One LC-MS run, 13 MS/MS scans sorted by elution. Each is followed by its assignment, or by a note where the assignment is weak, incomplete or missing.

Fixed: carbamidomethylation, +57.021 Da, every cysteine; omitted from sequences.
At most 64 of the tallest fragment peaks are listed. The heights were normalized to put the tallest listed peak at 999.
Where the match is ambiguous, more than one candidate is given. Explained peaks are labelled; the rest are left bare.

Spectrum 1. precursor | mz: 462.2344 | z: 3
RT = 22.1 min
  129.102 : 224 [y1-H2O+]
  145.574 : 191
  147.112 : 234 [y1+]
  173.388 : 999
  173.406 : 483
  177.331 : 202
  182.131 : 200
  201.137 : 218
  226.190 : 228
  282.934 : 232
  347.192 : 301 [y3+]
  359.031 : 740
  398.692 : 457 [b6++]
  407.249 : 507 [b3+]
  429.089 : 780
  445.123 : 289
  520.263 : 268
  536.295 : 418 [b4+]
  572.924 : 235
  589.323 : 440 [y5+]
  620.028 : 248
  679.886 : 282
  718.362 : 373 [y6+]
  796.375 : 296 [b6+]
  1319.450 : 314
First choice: IRHEMELEAEK
Certainty: firm

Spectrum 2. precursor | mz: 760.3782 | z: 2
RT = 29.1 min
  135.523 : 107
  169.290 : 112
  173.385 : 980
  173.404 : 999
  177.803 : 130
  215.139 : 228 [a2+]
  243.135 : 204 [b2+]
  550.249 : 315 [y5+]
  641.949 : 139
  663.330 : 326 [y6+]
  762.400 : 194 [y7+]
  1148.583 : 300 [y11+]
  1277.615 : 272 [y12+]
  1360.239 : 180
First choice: LEEDGTLVLSNDSK
Certainty: good

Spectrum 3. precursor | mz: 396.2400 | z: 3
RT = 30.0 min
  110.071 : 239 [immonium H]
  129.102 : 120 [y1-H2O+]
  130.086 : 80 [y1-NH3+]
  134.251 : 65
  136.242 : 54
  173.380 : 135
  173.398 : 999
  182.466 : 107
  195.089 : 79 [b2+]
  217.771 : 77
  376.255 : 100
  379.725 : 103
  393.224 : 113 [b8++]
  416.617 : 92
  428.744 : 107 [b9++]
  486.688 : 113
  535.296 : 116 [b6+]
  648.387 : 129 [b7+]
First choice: HGAVGLLHALAK
Certainty: good

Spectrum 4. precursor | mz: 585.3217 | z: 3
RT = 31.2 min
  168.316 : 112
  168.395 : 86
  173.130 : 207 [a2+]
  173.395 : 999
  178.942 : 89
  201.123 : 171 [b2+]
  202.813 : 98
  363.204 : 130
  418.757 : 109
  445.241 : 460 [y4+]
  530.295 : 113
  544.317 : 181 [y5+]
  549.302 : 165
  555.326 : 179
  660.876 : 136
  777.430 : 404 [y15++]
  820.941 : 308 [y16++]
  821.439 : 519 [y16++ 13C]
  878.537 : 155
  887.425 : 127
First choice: LSSFTTAGKAVFVPNSK
Certainty: good

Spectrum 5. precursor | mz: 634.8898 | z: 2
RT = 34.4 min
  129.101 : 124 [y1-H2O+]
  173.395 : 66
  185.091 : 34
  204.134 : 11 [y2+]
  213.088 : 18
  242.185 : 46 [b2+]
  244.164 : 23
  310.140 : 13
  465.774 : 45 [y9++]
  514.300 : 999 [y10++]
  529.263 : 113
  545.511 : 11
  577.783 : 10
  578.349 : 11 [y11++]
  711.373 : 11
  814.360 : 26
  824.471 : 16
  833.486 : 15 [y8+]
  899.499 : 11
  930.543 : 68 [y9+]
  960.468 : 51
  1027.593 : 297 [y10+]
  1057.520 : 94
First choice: LKPPFGIAQLGK
Certainty: good

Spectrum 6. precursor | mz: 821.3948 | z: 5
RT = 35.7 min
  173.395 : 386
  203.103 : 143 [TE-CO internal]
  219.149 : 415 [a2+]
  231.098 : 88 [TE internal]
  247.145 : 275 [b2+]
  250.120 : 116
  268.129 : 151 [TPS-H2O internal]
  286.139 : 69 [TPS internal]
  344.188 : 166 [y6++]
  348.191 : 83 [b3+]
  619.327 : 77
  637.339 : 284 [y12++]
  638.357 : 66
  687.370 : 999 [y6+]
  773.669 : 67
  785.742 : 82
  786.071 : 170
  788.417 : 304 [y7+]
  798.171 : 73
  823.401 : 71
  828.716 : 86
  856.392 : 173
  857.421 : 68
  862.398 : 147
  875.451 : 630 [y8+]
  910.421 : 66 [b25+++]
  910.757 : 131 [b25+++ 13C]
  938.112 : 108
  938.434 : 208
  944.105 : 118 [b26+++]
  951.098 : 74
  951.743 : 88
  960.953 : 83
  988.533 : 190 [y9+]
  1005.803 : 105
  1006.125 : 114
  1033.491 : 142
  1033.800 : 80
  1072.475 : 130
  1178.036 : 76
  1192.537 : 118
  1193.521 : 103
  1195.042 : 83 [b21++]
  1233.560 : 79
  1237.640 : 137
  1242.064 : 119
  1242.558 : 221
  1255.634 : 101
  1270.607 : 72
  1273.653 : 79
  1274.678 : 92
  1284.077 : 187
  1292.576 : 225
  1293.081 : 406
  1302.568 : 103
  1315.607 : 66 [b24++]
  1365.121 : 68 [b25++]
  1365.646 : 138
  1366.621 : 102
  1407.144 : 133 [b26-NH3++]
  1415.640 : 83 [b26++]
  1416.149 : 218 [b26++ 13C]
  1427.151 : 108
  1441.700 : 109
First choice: FVTEMNSYAQSLGLHHTHYGDPSGVTPSTLSTPSDQLK
Certainty: good

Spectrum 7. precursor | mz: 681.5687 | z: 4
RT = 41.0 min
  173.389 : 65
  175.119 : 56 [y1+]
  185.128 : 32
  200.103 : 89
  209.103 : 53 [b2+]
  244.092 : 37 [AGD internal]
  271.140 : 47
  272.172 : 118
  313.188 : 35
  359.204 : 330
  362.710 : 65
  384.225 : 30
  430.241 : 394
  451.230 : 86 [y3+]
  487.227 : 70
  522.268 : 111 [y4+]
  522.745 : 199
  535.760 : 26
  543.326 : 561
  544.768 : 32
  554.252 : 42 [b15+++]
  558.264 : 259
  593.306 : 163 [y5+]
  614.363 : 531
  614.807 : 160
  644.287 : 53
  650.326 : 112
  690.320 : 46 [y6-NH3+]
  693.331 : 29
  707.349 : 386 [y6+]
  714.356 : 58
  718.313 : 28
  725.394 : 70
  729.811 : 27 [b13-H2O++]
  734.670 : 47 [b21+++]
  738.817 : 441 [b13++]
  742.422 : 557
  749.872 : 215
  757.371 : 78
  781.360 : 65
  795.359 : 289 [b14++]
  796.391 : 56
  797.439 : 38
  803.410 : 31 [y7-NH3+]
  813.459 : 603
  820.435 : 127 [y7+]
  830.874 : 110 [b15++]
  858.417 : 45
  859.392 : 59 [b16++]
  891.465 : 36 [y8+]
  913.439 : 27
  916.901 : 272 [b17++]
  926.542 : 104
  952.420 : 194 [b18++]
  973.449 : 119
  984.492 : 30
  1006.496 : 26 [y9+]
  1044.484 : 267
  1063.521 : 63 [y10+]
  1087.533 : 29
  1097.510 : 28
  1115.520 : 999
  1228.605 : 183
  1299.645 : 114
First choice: HAFTSTLHDM[Oxidation]GFDLAGDALNAAFER
Certainty: firm
Looks chimeric with: MVFHEITDAAIAQALASPR, charge 3, m/z 681.02; its peaks: 272.172 = y2+ | 359.204 = y3+ | 430.241 = y4+ | 543.326 = y5+ | 614.363 = y6+ | 644.287 = b5+ | 742.422 = y7+ | 757.371 = b6+ | 813.459 = y8+ | 858.417 = b7+ | 926.542 = y9+ | 973.449 = b8+ | 1044.484 = b9+ | 1115.520 = b10+ | 1228.605 = b11+ | 1299.645 = b12+

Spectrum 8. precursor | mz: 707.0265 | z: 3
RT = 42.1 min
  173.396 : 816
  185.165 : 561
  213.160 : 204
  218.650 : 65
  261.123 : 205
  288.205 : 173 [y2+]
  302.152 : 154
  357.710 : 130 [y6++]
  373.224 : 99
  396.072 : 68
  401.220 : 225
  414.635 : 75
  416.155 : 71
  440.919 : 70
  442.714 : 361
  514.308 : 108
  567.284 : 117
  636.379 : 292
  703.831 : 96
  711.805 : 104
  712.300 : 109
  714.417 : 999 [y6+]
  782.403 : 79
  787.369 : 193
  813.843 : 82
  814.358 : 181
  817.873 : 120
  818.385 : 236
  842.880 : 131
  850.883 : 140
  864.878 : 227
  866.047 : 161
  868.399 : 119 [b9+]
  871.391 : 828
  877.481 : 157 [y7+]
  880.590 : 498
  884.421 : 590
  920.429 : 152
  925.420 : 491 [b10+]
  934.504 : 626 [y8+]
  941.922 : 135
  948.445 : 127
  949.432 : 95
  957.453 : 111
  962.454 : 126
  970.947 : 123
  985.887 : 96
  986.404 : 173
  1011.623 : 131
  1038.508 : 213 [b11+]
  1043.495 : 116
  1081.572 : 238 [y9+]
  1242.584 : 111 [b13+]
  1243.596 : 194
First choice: GIHEAMTAGGLFGYPLTDIR
Certainty: good

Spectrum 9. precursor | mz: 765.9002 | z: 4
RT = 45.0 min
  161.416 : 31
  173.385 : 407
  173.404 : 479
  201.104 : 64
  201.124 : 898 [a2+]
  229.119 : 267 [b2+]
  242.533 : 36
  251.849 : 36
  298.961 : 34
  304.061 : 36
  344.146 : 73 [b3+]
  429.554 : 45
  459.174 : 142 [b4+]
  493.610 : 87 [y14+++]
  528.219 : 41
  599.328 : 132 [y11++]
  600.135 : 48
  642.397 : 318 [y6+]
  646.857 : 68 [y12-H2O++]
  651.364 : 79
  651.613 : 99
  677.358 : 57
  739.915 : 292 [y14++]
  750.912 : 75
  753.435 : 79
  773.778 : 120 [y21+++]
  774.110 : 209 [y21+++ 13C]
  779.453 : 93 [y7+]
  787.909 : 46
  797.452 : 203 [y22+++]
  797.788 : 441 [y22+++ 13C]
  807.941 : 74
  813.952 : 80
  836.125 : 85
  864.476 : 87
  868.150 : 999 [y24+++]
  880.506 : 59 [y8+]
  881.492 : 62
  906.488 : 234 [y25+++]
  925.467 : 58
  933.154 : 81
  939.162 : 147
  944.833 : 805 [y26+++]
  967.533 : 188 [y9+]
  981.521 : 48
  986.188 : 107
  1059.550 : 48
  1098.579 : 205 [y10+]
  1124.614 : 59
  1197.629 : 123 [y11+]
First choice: DIDDPDAPIRVEVFPAIVMSTHPLASVR
Certainty: good

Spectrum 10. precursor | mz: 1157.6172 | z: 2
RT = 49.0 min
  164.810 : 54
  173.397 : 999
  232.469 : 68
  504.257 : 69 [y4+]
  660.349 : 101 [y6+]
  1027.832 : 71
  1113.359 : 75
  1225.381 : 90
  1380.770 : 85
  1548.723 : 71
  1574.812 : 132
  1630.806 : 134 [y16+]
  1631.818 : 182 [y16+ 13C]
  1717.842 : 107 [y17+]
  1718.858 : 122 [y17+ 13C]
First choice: ALVLSLSGPSDDATLTIGVGNWK
Certainty: tentative

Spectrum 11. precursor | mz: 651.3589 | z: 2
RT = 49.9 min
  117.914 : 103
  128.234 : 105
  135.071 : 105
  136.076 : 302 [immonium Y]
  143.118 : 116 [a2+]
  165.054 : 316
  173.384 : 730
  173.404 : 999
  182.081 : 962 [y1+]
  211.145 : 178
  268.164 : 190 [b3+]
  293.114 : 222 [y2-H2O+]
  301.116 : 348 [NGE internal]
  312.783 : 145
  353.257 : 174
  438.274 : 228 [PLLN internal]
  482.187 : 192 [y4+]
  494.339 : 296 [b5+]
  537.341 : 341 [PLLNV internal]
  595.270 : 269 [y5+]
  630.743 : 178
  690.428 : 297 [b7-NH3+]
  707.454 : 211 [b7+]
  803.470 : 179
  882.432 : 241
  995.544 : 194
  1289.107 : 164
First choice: GLPLLNVINGEY
Certainty: good

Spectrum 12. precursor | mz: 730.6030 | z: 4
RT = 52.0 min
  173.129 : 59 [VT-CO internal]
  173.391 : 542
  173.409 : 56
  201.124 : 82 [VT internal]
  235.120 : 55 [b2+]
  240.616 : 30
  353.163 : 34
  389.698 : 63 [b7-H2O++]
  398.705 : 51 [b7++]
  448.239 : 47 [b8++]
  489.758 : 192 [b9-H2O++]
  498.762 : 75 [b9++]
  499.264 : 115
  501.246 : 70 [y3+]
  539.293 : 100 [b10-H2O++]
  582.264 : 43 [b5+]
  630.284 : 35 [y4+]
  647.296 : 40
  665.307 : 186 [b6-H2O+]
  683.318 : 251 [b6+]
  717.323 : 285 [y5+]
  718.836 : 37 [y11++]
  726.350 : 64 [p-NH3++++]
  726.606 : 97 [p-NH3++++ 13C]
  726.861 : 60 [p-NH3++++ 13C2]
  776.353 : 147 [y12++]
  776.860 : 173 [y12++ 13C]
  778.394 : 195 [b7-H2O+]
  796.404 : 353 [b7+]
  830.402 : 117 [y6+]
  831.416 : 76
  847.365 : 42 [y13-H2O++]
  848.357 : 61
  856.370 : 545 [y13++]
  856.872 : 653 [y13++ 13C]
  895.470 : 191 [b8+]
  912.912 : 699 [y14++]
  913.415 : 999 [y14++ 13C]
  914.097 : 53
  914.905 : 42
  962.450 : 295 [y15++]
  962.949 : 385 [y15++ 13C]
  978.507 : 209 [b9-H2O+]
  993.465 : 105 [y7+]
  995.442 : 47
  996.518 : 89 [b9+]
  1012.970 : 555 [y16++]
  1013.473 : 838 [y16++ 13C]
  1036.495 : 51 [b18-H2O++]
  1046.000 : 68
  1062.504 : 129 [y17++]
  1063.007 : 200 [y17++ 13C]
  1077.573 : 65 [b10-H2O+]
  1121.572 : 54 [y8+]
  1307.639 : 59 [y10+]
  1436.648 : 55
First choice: HPEFATIVTVLCDEGEKYLSEYYR
Certainty: firm

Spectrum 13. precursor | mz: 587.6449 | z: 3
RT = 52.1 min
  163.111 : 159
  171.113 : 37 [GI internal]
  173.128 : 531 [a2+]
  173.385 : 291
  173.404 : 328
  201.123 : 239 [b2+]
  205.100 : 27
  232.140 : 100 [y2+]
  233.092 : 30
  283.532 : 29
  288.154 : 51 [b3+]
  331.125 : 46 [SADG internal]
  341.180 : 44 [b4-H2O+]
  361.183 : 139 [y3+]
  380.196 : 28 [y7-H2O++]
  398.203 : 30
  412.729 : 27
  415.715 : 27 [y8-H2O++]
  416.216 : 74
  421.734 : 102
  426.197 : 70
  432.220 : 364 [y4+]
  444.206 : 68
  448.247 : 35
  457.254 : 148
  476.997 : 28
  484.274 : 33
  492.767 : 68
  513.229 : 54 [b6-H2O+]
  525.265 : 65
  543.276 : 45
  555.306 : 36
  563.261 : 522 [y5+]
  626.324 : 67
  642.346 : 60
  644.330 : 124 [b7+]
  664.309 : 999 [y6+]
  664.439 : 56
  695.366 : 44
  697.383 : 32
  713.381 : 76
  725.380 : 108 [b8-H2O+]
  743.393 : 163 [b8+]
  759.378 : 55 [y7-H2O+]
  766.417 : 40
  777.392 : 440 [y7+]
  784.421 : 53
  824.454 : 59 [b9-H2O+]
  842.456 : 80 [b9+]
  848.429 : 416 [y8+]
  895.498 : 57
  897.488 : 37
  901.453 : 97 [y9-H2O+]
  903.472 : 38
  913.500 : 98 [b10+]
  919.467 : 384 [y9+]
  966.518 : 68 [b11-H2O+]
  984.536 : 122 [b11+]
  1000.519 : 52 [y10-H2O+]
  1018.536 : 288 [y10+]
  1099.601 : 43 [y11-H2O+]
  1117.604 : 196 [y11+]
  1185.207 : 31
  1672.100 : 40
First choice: SLSADGIVVAALTMAEGR
Certainty: firm

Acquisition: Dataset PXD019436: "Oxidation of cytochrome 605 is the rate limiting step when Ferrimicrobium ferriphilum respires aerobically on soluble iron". Derived from Ferrimicrobium acidiphilum DSM 19497. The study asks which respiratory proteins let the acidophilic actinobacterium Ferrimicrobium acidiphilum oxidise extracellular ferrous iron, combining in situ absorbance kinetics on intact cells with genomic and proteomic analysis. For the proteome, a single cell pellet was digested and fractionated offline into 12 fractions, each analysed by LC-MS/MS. Cells lysed in 1% SDS with sonication, reduced with TCEP, alkylated with iodoacetamide, chloroform-methanol precipitated, trypsin digested, SepPak cleaned, basic reverse phase fractionated into 12 fractions; nano C18 LC on Orbitrap Fusion, DDA HCD. Sample conditions: run type: fraction series; strain: DSM 19497; material: cells; fraction: basic reverse phase fraction 03. Peptides were produced with trypsin as the protease. Instrument: Orbitrap Fusion, HCD.